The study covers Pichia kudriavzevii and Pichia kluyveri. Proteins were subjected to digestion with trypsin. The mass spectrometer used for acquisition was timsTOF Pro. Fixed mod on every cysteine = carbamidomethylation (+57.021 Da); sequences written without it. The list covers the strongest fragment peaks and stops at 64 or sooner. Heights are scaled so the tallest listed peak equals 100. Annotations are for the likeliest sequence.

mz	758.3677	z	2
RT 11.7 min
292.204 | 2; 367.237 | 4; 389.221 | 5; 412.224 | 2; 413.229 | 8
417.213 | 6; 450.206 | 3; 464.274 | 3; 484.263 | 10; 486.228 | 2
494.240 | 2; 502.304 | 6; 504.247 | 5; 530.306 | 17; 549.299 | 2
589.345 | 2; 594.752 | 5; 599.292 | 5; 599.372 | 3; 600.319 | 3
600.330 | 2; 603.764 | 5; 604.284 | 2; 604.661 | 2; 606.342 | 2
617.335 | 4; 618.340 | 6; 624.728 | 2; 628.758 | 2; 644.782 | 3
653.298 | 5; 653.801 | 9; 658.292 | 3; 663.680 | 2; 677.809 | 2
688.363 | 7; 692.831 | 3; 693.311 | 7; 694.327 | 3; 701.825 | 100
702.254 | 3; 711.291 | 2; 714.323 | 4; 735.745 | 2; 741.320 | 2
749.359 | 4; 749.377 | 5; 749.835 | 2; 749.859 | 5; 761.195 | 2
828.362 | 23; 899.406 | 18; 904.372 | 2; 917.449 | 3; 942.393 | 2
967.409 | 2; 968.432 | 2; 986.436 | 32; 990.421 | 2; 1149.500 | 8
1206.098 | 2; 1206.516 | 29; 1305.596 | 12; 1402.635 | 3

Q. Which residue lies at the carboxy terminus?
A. Arginine (R).

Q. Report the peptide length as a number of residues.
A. 14 residues in total.

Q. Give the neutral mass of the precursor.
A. The m/z less the proton mass (1.00728), all multiplied by 2, is 1514.721 Da.

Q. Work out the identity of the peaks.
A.
b3-H2O 292.204
b4 367.237
y3 413.229
PVGY internal 417.213
y8^2 450.206
y4 484.263
a5 502.304
PVGYS internal 504.247
b5 530.306
y11-H2O^2 594.752
y5 599.292
y11^2 603.764
b6 617.335
y12-NH3^2 644.782
y12^2 653.298
b7 688.363
y13-H2O^2 692.831
y13-NH3^2 693.311
y13^2 701.825
y6 714.323
p-H2O^2 749.359
p-NH3^2 749.859
y7 828.362
y8 899.406
b9 917.449
y9-H2O 968.432
y9 986.436
y10 1149.500
y11 1206.516
y12 1305.596
y13 1402.635

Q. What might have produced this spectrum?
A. IPVGYSANDDAHTR
Confidence: almost certain

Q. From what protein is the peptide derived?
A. 1,3-beta-glucanosyltransferase (JL09_g2313, A0A099P2X9, Pichia kudriavzevii), residues 249 to 262; it is shared, with other genes numbering 5.

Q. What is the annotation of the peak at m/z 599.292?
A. m/z 599.292 is labelled y5, which refers to the last 5 residues (DAHTR), charge 1+.